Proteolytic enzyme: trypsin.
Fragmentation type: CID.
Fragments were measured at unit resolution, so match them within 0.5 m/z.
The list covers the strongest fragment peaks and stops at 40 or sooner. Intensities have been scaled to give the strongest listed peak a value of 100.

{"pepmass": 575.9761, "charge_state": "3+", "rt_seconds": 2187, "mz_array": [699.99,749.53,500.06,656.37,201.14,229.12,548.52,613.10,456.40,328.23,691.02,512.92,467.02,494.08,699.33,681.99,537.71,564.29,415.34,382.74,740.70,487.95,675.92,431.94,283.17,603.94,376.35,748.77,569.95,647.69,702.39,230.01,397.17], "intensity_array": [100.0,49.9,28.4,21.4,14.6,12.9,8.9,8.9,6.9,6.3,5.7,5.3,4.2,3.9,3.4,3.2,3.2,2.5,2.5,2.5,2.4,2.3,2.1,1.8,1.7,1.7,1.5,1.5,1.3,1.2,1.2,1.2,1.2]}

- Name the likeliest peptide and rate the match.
    DLVSSEALFHNHK[TMT6plex] (prob. 0.99)

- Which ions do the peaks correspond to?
  y4(2+) at 382.74, y5(2+) at 456.40, y6(2+) at 512.92, y7(2+) at 548.52, y8(2+) at 613.10, y9(2+) at 656.37, y10(2+) at 699.99, y11(2+) at 749.53, y11(3+) at 500.06, b2 at 229.12, b3 at 328.23, b4 at 415.34, b7 at 702.39, b12(2+) at 675.92, y10-H2O(2+) at 691.02, a2 at 201.14

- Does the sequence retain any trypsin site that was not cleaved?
  None.

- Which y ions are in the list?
  y4, y5, y6, y7, y8, y9, y10 and y11.

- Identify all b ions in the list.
  b2, b3, b4, b7 and b12.

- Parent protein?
  Spectrin alpha chain, erythrocytic 1 (Spta1, P08032, Mus musculus), residues 293 to 305.